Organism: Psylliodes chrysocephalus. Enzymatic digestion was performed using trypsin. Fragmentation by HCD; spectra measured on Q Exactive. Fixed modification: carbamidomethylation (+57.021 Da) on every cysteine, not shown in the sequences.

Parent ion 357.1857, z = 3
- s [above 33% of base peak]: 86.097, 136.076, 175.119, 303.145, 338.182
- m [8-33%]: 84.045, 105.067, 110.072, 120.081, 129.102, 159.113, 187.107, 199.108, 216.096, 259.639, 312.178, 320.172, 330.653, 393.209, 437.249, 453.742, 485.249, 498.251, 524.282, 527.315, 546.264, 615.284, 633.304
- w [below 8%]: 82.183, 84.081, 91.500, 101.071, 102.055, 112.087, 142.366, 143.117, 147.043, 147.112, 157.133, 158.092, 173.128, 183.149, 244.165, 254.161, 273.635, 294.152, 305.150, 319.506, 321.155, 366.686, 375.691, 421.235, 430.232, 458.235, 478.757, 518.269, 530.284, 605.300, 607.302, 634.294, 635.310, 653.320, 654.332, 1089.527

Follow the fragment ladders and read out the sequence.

The precursor sits at m/z 357.1857 with charge 3+, so the neutral mass is 1068.535 Da.

y fragments, read from the C-terminus, starting with one water and one proton (19.018):
y1 175.119: +156.101 = R
y2 338.182: +163.063 = Y
y3 437.249: +99.067 = V
y4 524.282: +87.033 = S
y5 653.320: +129.038 = E
Delta (MH+ - last y): 416.22 = a stretch of undetermined residues

The b series is read from the N-terminus and starts from a proton (1.007):
b2 320.172: +319.165 = a gap, perhaps R + Y
b4 546.264: +226.092 = a gap, perhaps E + P
b5 633.304: +87.040 = S
Delta (MH+ - H2O - last b): 418.23 = a stretch of undetermined residues

b 320.172 plus y 653.320 differs from the neutral mass plus two protons by 97.06 = P

Sequence with mass gaps: <319.165>PESVYR.

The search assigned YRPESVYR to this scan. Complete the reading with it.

319.165: YR, 319.164 by calculation
Calculated mass 1068.535 Da; observed 1068.535 Da.

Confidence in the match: near certain, 99%
Fragment matches: immonium E-H2O = 84.045, immonium E = 102.055, immonium R-NH3 = 112.087, immonium Y = 136.076, y1-NH3 = 158.092, internal-SV-CO = 159.113, y1 = 175.119, internal-SV = 187.107, internal-RP = 254.161, b4++ = 273.635, b2-NH3 = 303.145, b2 = 320.172, y2-NH3 = 321.155, y2 = 338.182, b6++ = 366.686, y6++ = 375.691, y3 = 437.249, y7++ = 453.742, a4 = 518.269, y4 = 524.282, b4 = 546.264, a5 = 605.300, b5-H2O = 615.284, b5 = 633.304, y5-H2O = 635.310, y5 = 653.320